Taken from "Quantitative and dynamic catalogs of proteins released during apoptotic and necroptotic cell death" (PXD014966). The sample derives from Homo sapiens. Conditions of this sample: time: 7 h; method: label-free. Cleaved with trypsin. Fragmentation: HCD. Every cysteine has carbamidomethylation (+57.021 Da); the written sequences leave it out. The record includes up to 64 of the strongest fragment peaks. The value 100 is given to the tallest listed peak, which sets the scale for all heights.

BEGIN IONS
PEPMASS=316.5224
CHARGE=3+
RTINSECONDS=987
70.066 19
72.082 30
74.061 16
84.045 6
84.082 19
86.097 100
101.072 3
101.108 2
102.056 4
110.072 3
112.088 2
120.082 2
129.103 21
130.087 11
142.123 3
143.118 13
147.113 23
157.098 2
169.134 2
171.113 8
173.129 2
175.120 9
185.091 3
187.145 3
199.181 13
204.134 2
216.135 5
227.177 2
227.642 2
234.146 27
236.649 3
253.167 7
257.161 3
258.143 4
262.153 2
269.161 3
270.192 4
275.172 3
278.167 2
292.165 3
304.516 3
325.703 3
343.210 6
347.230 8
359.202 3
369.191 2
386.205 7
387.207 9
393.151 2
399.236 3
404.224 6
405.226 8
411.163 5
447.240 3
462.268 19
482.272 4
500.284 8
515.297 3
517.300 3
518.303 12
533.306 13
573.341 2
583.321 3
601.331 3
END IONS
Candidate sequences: {"LRETTISK": "confident, 99%"}
PTMs: none; Error: +0.7 ppm; Explained intensity: 53%; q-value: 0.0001; From protein: WD repeat-containing protein 3 (WDR3, Q9UNX4)
Annotated peaks:
* 147.11 = y1
* 74.06 = y1 2+
* 234.15 = y2
* 347.23 = y3
* 270.19 = b2
* 399.24 = b3
* 500.28 = b4
* 601.33 = b5
* 129.10 = y1-H2O
* 130.09 = y1-NH3
* 216.14 = y2-H2O
* 253.17 = b2-NH3
* 482.27 = b4-H2O
* 583.32 = b5-H2O
* 292.17 = b5-H2O 2+
* 573.34 = a5
* 84.05 = immonium E-H2O
* 84.08 = immonium K-NH3
* 86.10 = immonium L/I
* 101.11 = immonium K
* 102.06 = immonium E
* 112.09 = immonium R-NH3